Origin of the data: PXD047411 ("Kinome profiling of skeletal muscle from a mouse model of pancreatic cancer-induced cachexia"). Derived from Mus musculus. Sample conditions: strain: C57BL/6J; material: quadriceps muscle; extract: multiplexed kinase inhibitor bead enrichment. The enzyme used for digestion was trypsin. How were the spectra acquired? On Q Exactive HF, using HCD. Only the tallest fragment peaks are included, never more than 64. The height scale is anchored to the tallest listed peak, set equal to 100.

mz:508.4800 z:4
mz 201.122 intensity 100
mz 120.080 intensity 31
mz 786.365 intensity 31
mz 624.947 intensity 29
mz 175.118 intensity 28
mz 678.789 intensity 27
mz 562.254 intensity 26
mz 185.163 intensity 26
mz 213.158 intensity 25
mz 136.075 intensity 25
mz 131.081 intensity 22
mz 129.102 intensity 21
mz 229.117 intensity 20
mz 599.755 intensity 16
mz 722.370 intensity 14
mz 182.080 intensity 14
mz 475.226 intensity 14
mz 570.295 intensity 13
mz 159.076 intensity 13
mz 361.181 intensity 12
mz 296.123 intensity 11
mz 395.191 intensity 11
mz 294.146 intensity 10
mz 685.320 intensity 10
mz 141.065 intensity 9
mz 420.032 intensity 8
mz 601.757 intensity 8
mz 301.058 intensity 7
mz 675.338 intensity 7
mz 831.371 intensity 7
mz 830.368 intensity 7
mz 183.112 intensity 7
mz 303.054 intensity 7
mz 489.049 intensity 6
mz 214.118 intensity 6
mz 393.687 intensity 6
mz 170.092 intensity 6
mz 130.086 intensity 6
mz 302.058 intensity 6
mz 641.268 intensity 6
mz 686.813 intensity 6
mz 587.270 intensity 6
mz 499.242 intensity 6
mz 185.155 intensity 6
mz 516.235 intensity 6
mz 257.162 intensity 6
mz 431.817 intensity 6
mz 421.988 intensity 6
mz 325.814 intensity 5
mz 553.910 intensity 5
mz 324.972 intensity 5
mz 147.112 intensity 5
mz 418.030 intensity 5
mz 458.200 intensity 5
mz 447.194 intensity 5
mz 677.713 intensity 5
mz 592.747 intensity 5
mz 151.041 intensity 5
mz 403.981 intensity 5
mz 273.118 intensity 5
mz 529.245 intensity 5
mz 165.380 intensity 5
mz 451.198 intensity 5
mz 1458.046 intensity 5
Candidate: GTGGVDTAAVGAVFDISNADR + a calcium ion in place of two protons (+37.947 Da) (site open) 90%
From protein: Creatine kinase M-type (Ckm, P07310)
Position in protein: 321-341
Taxon: Mus musculus
Assignments:
mz 201.122 intensity 100 ?
mz 120.080 intensity 31 imm(F)
mz 786.365 intensity 31 ?
mz 624.947 intensity 29 ?
mz 175.118 intensity 28 y1
mz 678.789 intensity 27 ?
mz 562.254 intensity 26 y5
mz 185.163 intensity 26 ?
mz 213.158 intensity 25 ?
mz 136.075 intensity 25 ?
mz 131.081 intensity 22 a2
mz 129.102 intensity 21 ?
mz 229.117 intensity 20 ?
mz 599.755 intensity 16 ?
mz 722.370 intensity 14 ?
mz 182.080 intensity 14 ?
mz 475.226 intensity 14 y4
mz 570.295 intensity 13 ?
mz 159.076 intensity 13 b2
mz 361.181 intensity 12 y3
mz 296.123 intensity 11 ?
mz 395.191 intensity 11 ?
mz 294.146 intensity 10 ?
mz 685.320 intensity 10 ?
mz 141.065 intensity 9 b2-18
mz 420.032 intensity 8 ?
mz 601.757 intensity 8 y11^2+
mz 301.058 intensity 7 ?
mz 675.338 intensity 7 y6
mz 831.371 intensity 7 ?
mz 830.368 intensity 7 y16^2+
mz 183.112 intensity 7 ?
mz 303.054 intensity 7 ?
mz 489.049 intensity 6 ?
mz 214.118 intensity 6 GGV internal
mz 393.687 intensity 6 ?
mz 170.092 intensity 6 ?
mz 130.086 intensity 6 ?
mz 302.058 intensity 6 ?
mz 641.268 intensity 6 ?
mz 686.813 intensity 6 y13^2+
mz 587.270 intensity 6 ?
mz 499.242 intensity 6 ?
mz 185.155 intensity 6 ?
mz 516.235 intensity 6 ?
mz 257.162 intensity 6 ?
mz 431.817 intensity 6 ?
mz 421.988 intensity 6 ?
mz 325.814 intensity 5 ?
mz 553.910 intensity 5 ?
mz 324.972 intensity 5 ?
mz 147.112 intensity 5 ?
mz 418.030 intensity 5 ?
mz 458.200 intensity 5 y4-17
mz 447.194 intensity 5 ?
mz 677.713 intensity 5 ?
mz 592.747 intensity 5 y11-18^2+
mz 151.041 intensity 5 ?
mz 403.981 intensity 5 ?
mz 273.118 intensity 5 b4
mz 529.245 intensity 5 ?
mz 165.380 intensity 5 ?
mz 451.198 intensity 5 ?
mz 1458.046 intensity 5 ?